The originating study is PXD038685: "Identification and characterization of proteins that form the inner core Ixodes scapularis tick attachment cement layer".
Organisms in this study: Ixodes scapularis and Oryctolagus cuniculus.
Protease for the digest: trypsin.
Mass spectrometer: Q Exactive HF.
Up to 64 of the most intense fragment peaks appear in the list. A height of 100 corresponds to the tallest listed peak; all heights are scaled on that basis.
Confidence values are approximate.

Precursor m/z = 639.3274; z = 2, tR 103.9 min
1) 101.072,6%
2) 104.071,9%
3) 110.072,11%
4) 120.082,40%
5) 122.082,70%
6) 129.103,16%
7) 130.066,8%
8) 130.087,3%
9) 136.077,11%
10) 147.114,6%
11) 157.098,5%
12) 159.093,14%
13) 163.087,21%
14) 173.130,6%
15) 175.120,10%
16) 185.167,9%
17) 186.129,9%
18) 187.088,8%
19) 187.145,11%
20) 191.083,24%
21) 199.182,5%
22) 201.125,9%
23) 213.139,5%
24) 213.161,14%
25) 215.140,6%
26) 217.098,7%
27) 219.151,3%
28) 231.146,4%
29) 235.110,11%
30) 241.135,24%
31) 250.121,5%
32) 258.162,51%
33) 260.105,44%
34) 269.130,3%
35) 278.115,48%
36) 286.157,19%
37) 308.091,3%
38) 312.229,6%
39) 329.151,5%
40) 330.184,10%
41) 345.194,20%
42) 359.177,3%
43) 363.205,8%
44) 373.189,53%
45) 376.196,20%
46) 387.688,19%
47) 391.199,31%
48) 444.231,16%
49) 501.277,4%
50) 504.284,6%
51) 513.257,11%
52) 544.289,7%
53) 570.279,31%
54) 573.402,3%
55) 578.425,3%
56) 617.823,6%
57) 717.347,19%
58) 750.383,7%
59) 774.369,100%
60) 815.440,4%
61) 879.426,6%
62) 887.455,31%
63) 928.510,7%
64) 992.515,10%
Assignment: [Carbamyl]-FSLIGFGHGSGR, 85%; else another sequence or form, 15%
Molecular formula: C57H84N18O16 | Theoretical neutral mass: 1276.6313 Da | Cleavages seen: 9 of 11 | Precursor neutral mass: 1276.640 Da
Annotation:
m/z 175.12: y1
m/z 376.20: y4
m/z 513.26: y5
m/z 570.28: y6
m/z 717.35: y7
m/z 359.18: y7++
m/z 774.37: y8
m/z 387.69: y8++
m/z 887.46: y9
m/z 444.23: y9++
m/z 544.29: y11++
m/z 191.08: b1
m/z 278.12: b2
m/z 391.20: b3
m/z 504.28: b4
m/z 260.11: b2-H2O
m/z 373.19: b3-H2O
m/z 163.09: a1
m/z 250.12: a2
m/z 363.21: a3
m/z 173.13: int(SL-CO)
m/z 201.13: int(SL)
m/z 110.07: imm. H
m/z 120.08: imm. F